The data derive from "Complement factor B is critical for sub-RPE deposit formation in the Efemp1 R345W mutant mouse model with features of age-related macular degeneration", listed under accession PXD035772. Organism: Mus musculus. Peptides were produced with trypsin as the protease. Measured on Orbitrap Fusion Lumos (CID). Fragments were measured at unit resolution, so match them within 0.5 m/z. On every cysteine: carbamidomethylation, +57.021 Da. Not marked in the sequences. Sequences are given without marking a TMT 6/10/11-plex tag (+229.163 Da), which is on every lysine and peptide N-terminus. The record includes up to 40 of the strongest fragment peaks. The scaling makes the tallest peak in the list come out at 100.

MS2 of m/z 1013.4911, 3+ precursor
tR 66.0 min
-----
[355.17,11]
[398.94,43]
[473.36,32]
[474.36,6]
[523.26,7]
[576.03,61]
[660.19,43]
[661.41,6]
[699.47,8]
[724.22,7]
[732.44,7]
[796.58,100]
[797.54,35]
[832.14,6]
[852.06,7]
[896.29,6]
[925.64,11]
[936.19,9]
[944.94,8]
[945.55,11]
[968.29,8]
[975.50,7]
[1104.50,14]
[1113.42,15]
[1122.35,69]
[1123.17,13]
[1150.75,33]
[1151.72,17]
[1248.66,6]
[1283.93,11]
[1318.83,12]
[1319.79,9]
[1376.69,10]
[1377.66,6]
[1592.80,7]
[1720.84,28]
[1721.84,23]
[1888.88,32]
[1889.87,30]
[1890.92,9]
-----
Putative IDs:
1. SSQEAGGEEGSGATDQPAPQEPPEPK - near certain, 99%
PTMs: only the fixed ones
Chemical formula: C121[13C]8H202N32[15N]2O50
Theoretical neutral mass: 3037.4518 Da
Intensity explained: 91%
Backbone bonds with an ion: 12 of 25
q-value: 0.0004
Source protein: Cyclic nucleotide-gated channel beta-1 (Cngb1, E1AZ71)
Protein's organism: Mus musculus
Measured neutral mass: 3037.451 Da
Stretches of unproven order: S1-A5, G6-E8, G10-S11, G12-A13, T14-D15, P17-A18, P19-Q20, P23-E24, P25-K26
Identified fragments: 398.94 (y5++), 473.36 (y2+), 474.36 (y2+ isotope), 576.03 (y8++), 660.19 (y10++), 699.47 (y4+), 724.22 (y11++), 732.44 (b5+), 796.58 (y5+), 797.54 (y5+ isotope), 832.14 (y13++), 852.06 (b16-H2O++), 896.29 (y15++), 925.64 (y6+), 936.19 (b18-H2O++), 944.94 (b18++), 968.29 (y17++), 975.50 (b8+), 1104.50 (b9+), 1122.35 (b21++), 1150.75 (y8+), 1151.72 (y8+ isotope), 1248.66 (b11+), 1283.93 (b24++), 1318.83 (y10+), 1319.79 (y10+ isotope), 1376.69 (b13+), 1377.66 (b13+ isotope), 1592.80 (b15+), 1720.84 (b16+), 1721.84 (b16+ isotope), 1888.88 (b18+), 1889.87 (b18+ isotope)